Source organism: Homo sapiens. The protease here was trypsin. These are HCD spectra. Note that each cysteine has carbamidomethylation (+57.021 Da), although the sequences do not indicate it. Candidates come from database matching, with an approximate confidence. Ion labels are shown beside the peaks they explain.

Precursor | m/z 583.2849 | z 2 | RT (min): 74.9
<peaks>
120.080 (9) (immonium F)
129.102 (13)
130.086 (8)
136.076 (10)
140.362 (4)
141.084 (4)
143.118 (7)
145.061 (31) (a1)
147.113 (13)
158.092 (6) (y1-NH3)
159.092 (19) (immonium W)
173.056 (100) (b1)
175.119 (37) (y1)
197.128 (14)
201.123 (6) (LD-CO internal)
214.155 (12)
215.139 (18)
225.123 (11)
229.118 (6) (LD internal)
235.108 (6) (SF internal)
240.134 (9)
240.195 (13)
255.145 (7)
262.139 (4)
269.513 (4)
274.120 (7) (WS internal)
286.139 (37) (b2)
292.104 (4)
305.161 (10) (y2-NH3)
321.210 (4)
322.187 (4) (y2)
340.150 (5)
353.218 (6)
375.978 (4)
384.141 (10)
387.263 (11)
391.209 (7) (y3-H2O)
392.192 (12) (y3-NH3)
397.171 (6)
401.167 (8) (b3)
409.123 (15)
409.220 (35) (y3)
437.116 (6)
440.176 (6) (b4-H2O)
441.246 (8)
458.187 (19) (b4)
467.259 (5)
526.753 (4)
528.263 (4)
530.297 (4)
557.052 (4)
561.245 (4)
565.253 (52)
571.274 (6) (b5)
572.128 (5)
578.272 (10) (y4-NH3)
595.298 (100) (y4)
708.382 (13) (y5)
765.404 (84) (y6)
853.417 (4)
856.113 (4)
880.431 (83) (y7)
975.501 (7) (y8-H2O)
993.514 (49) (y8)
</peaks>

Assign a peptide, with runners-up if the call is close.
(+43.01)-ELDGLWSFR
Confidence in the match: 99%

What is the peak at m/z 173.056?
m/z 173.056 corresponds to b1, i.e. the first residue (E), charge 1+.

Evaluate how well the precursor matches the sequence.
Calc. m/z 583.2855, error -1.0 ppm.

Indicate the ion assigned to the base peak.
m/z 595.298 = y4; the last 4 residues (WSFR), charge 1+.